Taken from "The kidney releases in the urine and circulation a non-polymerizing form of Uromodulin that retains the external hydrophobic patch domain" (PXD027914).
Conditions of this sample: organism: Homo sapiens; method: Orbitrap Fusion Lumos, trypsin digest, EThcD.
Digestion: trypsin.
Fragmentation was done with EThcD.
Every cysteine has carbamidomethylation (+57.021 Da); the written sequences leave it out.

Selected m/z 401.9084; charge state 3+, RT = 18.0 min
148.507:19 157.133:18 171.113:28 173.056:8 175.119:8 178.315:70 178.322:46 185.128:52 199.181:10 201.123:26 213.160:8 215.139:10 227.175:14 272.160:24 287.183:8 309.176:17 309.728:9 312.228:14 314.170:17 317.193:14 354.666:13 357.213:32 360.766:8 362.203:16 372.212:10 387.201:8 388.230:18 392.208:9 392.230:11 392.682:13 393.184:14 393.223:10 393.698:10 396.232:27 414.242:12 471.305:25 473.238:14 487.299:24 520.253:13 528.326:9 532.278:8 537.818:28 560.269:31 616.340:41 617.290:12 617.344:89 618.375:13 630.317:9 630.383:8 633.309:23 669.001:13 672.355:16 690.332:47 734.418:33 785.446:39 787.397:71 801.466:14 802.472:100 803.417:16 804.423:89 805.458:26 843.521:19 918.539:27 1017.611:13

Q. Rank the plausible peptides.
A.
1. KSEKPFALVGK (0.98)

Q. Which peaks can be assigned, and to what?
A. 287.183 z3+; 362.203 c3+; 396.232 parent-NH3+++; 471.305 z5+; 537.818 c10++; 618.375 z6+; 734.418 c6+; 805.458 c7+; 843.521 z8+; 918.539 c8+; 1017.611 c9+

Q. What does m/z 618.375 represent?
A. The annotation at m/z 618.375 is z6+, which stands for the last 6 residues (FALVGK), charge 1+.

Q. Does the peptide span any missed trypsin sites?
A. The count is 1, after K1.

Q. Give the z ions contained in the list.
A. z3, z5, z6 and z8.